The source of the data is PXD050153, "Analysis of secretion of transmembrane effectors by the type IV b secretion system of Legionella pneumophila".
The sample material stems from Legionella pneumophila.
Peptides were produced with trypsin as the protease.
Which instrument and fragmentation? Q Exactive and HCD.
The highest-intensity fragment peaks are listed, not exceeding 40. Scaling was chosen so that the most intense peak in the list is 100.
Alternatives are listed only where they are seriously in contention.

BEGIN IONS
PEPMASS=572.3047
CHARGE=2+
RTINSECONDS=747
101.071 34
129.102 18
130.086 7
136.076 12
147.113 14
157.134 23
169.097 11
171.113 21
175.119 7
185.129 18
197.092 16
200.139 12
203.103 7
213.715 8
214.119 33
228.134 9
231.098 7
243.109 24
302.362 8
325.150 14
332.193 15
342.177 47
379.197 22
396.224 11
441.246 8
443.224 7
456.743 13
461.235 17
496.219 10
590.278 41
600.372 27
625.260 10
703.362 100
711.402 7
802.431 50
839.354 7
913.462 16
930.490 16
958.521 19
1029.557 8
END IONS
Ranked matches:
1. VNQVIEENAK [confident, 99%]
PTMs: none
Calculated mass: 1142.5932 Da
Intensity explained: 68%
Backbone bonds with an ion: 7 of 9
Measured neutral mass: 1142.595 Da
Residues whose order the peaks leave open: V1-N2, N8-A9
Identified fragments: 101.071: imm Q, 129.102: y1-H2O, 130.086: y1-NH3, 147.113: y1, 197.092: b2-NH3, 200.139: y2-H2O, 214.119: b2, 228.134: internal QV, 243.109: internal NQ, 325.150: b3-NH3, 332.193: y3, 342.177: b3, 441.246: b4, 443.224: y4-H2O, 456.743: y8-H2O^2, 461.235: y4, 590.278: y5, 703.362: y6, 802.431: y7, 913.462: y8-NH3, 930.490: y8